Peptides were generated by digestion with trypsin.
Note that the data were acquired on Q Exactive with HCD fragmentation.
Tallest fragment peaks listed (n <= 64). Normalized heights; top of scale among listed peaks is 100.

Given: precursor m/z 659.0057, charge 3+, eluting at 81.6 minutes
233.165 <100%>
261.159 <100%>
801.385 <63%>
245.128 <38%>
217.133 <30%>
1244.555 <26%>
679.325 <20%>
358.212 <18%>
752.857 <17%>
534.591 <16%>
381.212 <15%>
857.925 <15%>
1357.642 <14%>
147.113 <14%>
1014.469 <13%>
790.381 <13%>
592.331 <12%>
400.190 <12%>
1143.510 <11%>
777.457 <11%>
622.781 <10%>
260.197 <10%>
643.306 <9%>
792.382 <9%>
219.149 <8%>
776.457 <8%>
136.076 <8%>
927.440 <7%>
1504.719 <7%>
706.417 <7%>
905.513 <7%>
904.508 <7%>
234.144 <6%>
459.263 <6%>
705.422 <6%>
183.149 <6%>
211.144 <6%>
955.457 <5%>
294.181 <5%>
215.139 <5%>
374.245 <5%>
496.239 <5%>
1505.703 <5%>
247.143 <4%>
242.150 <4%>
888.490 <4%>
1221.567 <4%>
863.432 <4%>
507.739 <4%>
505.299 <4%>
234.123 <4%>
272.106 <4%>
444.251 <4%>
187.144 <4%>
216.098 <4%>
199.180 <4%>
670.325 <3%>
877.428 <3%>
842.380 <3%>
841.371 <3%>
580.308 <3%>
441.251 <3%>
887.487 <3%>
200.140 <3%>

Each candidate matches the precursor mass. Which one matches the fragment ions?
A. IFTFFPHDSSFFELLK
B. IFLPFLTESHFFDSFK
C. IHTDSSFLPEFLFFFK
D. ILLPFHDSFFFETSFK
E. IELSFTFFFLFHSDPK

B. b and y ions matched in the spectrum: 5 for A, 20 for B, 3 for C, 3 for D and 1 for E.

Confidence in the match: near certain, 99%
Annotated peaks:
y1 147.113
internal LP-28 183.149
internal LT-28 187.144
internal LP 211.144
internal LT 215.139
internal PF-28 217.133
a2 233.165
internal PF 245.128
b2 261.159
y2 294.181
internal FLP 358.212
b3 374.245
y3 381.212
internal PFLT 459.263
y4 496.239
y8^2 507.739
y13^3 534.591
y10^2 622.781
y5 643.306
y11-18^2 670.325
y11^2 679.325
y12^2 752.857
y6 790.381
y13-18^2 792.382
y13^2 801.385
y14^2 857.925
y7 927.440
y8 1014.469
y9 1143.510
y10 1244.555
y11 1357.642
y12 1504.719